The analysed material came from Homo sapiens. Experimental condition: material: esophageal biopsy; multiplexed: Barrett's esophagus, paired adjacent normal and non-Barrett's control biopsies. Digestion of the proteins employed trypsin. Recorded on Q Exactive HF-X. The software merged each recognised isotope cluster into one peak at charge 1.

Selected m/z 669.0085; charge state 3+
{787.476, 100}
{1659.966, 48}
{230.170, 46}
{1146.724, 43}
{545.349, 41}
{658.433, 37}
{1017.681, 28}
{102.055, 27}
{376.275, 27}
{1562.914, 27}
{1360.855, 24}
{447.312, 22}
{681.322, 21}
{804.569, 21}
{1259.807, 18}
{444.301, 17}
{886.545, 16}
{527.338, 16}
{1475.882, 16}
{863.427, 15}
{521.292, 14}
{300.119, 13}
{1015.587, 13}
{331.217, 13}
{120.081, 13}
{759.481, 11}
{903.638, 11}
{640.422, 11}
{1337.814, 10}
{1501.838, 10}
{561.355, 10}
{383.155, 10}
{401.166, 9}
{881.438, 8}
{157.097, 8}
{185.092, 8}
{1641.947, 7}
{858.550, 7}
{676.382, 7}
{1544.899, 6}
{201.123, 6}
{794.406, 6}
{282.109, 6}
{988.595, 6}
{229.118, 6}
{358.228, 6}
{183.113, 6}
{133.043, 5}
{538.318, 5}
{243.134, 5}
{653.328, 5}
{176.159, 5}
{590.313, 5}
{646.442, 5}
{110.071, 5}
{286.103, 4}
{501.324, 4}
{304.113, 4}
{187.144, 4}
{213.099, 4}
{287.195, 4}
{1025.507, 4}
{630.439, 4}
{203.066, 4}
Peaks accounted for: {"y1+ +K[TMT6plex]": 376.275, "y2+ +A": 447.312, "y3+ +N": 561.355, "y4+ +D": 676.382, "y7+ +SDF": 1025.507, "b1+ +[TMT6plex]-G": 287.195, "b2+ +A": 358.228, "b3+ +Y": 521.292, "b4+ +C[Carbamidomethyl]": 681.322, "b5+ +L": 794.406, "b6+ +S": 881.438, "b6-H2O+": 863.427, "a4+": 653.328, "imm. F": 120.081, "imm. C(cam)": 133.043, "cleaved tag": 230.170}
Possible sequences: {"[TMT6plex]-GAYC[Carbamidomethyl]LSVSDFDNAK[TMT6plex]": "near certain"}
PTMs: a TMT 6/10/11-plex tag on the N-terminus, carbamidomethylation on C4 and a TMT 6/10/11-plex tag on K14; Formula: C82[13C]8H139N19[15N]2O28S; Monoisotopic mass: 2004.0028 Da; Mass error: +0.4 ppm; Cleavages seen: 11 of 13; Protein match: Proto-oncogene tyrosine-protein kinase Src (SRC, P12931); Location: 185-198; Organism: Homo sapiens; Residues the ladder does not order: S8-F10